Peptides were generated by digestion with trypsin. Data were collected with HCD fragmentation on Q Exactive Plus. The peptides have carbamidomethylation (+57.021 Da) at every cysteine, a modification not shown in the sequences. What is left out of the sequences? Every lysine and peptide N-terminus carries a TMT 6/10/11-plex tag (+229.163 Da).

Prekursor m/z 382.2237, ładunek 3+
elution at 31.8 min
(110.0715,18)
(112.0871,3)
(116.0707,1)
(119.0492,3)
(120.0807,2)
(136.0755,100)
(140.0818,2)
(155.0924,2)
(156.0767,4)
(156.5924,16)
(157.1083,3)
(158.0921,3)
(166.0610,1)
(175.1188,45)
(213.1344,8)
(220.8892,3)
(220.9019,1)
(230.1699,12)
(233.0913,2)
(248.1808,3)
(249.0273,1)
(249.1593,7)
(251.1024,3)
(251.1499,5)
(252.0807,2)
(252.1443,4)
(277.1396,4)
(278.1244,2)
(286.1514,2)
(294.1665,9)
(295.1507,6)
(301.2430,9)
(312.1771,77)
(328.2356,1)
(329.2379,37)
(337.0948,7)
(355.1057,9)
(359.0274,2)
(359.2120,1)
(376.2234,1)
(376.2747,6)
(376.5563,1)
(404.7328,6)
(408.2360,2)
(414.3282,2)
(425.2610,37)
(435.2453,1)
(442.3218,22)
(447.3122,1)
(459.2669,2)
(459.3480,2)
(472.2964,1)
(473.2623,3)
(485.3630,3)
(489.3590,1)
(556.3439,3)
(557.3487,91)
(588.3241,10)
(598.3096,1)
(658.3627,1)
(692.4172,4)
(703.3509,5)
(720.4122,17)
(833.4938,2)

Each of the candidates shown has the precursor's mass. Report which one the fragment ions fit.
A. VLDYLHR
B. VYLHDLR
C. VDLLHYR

A fits best. Matching b and y ions: 12 for A, 2 for B and 4 for C.

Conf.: high, 90%
Annotated peaks: y1 = 175.12; y2 = 312.18; y2^2 = 156.59; y3 = 425.26; y3^2 = 213.13; y4 = 588.32; y5 = 703.35; b1 = 329.24; b2 = 442.32; b3 = 557.35; b4 = 720.41; b5 = 833.49; y1-18 = 157.11; y1-17 = 158.09; y2-18 = 294.17; y2-17 = 295.15; y3-17 = 408.24; y4-17^2 = 286.15; a1 = 301.24; a2 = 414.33; a4 = 692.42; precursor-18^3 = 376.22; int(LH) = 251.15; imm(H) = 110.07; imm(R-17) = 112.09; imm(Y) = 136.08; tag ion = 230.17; precursor-18^3 iso1 = 376.56